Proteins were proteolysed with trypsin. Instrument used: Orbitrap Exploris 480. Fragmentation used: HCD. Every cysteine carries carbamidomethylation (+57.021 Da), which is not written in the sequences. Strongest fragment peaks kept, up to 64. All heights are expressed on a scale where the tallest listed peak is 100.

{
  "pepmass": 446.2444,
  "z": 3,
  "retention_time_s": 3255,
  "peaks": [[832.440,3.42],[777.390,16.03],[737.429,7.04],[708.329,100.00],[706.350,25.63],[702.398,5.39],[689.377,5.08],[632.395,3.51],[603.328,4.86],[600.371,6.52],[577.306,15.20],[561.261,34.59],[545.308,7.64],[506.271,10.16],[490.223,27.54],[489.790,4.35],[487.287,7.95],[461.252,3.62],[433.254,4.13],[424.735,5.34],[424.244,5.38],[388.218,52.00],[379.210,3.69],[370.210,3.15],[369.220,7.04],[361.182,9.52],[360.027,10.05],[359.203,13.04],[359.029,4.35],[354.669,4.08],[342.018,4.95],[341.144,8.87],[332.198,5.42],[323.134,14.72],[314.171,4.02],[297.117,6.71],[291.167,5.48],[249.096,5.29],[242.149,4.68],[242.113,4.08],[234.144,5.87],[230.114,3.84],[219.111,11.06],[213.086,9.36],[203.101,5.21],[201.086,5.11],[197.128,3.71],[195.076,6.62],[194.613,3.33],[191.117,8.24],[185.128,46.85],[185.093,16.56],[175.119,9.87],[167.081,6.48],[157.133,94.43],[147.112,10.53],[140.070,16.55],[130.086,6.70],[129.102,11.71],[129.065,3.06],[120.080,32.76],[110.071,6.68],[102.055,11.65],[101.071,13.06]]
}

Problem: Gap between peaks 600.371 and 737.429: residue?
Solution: The spacing comes out at 137.058. That corresponds to histidine (H), residue mass 137.059.

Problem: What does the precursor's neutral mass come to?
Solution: It is 1335.711 Da, since (m/z − 1.00728) × 3 gives that value.

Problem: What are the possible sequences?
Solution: ETQIQHLVPGSK
Assignment confidence: very strong, 99%
Other possibilities: -

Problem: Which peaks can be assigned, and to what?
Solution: Q immonium = 101.071, a(1) = 102.055, H immonium = 110.071, y(1)-H2O = 129.102, y(1)-NH3 = 130.086, y(1) = 147.112, y(4)++ = 194.613, a(2) = 203.101, b(2)-H2O = 213.086, y(2) = 234.144, internal PGS = 242.113, y(3) = 291.167, b(3)-H2O = 341.144, y(7)++ = 369.220, y(4)-H2O = 370.210, internal IQH = 379.210, y(4) = 388.218, y(8)-H2O++ = 424.244, y(8)-NH3++ = 424.735, y(5) = 487.287, y(9)++ = 489.790, y(10)-NH3++ = 545.308, y(6) = 600.371, y(7) = 737.429
Likely also present: AIFAEADR [z=2] - y(1) = 175.119, b(2) = 185.128, b(3) = 332.198, y(3) = 361.182, y(4) = 490.223, y(5) = 561.261, y(6) = 708.329